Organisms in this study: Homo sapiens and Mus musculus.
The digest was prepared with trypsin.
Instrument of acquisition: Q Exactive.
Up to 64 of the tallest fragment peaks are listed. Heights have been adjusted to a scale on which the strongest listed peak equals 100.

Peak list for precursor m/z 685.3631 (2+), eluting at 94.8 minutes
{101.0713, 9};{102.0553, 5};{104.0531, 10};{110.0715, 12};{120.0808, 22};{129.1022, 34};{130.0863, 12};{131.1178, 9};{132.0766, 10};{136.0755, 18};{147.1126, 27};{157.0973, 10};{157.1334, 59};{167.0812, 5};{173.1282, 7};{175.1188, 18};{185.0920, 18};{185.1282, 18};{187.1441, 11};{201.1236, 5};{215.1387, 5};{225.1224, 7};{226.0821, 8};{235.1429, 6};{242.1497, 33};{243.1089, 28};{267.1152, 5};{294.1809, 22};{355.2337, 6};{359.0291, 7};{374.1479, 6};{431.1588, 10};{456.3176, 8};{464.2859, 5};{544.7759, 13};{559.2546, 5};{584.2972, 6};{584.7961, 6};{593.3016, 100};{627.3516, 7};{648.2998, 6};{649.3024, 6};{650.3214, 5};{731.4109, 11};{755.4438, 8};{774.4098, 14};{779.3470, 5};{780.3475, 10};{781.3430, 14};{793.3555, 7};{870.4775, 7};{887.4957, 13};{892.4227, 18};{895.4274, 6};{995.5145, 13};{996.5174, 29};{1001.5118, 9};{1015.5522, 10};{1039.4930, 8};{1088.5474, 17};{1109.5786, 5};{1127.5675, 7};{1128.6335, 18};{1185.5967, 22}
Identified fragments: 593.3016 -> y10++, 157.1334 -> a2, 129.1022 -> y1-H2O, 147.1126 -> y1, 120.0808 -> immonium F, 1185.5967 -> y10, 294.1809 -> y2, 136.0755 -> immonium Y, 185.1282 -> b2, 185.0920 -> int PS, 1088.5474 -> y9, 544.7759 -> y9++, 130.0863 -> y1-NH3, 104.0531 -> immonium M, 157.0973 -> int PS-CO, 431.1588 -> int PSMD, 1001.5118 -> y8, 755.4438 -> y6, 870.4775 -> y7, 627.3516 -> y5, 584.7961 -> y10-H2O++ isotope, 584.2972 -> y10-H2O++, 167.0812 -> int PS-H2O, 464.2859 -> y4, 559.2546 -> int PSMDK
Hits:
1. ALPSMDKYAVFK - 0.99
Mods: none; Molecular formula: C64H100N14O17S; Calculated monoisotopic mass: 1368.7112 Da; Explained intensity: 54%; Backbone bonds with an ion: 9 of 11; Source protein: Synergin gamma (SYNRG, Q9UMZ2); Position in protein: 507-518; Precursor neutral mass: 1368.712 Da